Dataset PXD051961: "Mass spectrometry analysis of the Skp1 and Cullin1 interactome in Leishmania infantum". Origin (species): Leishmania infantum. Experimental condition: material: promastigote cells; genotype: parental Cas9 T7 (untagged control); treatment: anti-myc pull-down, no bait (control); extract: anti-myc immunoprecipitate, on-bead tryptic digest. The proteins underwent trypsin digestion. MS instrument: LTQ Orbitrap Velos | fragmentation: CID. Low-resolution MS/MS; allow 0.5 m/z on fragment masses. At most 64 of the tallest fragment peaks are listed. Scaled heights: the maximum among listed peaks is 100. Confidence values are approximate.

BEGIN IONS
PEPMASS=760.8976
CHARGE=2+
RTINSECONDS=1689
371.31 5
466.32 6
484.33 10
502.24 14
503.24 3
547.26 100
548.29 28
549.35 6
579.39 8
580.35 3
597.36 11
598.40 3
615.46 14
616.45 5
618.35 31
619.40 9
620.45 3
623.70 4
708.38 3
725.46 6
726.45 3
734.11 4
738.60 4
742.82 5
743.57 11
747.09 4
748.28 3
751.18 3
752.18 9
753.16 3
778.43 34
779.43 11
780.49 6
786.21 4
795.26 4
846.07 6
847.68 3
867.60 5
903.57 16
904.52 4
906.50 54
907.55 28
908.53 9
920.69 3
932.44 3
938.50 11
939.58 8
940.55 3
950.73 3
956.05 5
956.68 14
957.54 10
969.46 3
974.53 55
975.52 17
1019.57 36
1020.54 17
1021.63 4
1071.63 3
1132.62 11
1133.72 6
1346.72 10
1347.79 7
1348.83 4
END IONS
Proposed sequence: STSLLIQC[Carbamidomethyl]APFQR
Match confidence: 99%
Competing matches: n/a
Mods: carbamidomethylation on C8
Formula: C66H109N19O20S
Calculated mass: 1519.7817 Da
Intensity explained: 77%
Cleavages seen: 8 of 12
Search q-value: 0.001
Observed mass: 1519.781 Da
Residues the ladder does not order: S1-L4, F11-Q12
Fragment annotation: 547.26 is y(4) | 974.53 is b(9) | 906.50 is y(7) | 1019.57 is y(8) | 778.43 is y(6) | 618.35 is y(5) | 907.55 is y(7) iso1 | 548.29 is y(4) iso1 | 1020.54 is y(8) iso1 | 975.52 is b(9) iso1 | 903.57 is b(8) | 615.46 is b(6) | 502.24 is b(5) | 597.36 is b(6)-H2O | 779.43 is y(6) iso1 | 743.57 is b(7) | 1132.62 is y(9) | 484.33 is b(5)-H2O | 1346.72 is b(12) | 619.40 is y(5) iso1 | 752.18 is precursor-H2O++ | 1347.79 is b(12) iso1 | 725.46 is b(7)-H2O | 1133.72 is y(9) iso1 | 371.31 is b(4)-H2O | 616.45 is b(6) iso1 | 904.52 is b(8) iso1 | 503.24 is b(5) iso1 | 1071.63 is b(10) | 598.40 is b(6)-H2O iso1